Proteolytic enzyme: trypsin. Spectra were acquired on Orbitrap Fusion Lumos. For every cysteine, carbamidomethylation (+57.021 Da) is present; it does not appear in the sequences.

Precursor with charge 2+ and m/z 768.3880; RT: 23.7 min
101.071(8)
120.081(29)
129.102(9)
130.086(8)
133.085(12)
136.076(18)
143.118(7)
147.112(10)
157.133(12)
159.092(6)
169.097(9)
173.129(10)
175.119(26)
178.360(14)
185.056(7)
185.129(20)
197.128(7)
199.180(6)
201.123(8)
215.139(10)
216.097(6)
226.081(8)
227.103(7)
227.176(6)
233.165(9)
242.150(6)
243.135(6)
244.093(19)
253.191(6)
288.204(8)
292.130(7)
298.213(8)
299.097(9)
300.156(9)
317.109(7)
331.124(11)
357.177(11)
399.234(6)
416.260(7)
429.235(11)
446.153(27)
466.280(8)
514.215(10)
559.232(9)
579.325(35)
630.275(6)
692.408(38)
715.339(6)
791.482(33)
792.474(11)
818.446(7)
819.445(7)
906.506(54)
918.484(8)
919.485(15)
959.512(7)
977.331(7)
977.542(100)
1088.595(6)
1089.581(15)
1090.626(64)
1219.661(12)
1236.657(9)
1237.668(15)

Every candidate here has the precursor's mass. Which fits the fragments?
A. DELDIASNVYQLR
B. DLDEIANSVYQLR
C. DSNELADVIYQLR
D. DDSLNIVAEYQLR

DSNELADVIYQLR (C). b and y ions with a match: 4 for A, 4 for B, 14 for C and 4 for D.

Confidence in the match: firm
Assignments: 101.071 (Q immonium) | 136.076 (Y immonium) | 157.133 (internal-LA-CO) | 175.119 (y_1) | 185.056 (b_2-H2O) | 185.129 (internal-LA) | 215.139 (internal-EL-CO) | 216.097 (internal-NE-CO) | 226.081 (internal-NE-H2O) | 242.150 (internal-QL) | 243.135 (internal-EL) | 244.093 (internal-NE) | 288.204 (y_2) | 292.130 (internal-YQ) | 299.097 (b_3-H2O) | 300.156 (internal-LAD) | 317.109 (b_3) | 331.124 (internal-SNE) | 357.177 (internal-NEL) | 399.234 (y_3-NH3) | 416.260 (y_3) | 446.153 (b_4) | 559.232 (b_5) | 579.325 (y_4) | 630.275 (b_6) | 692.408 (y_5) | 791.482 (y_6) | 906.506 (y_7) | 977.542 (y_8) | 1090.626 (y_9) | 1219.661 (y_10)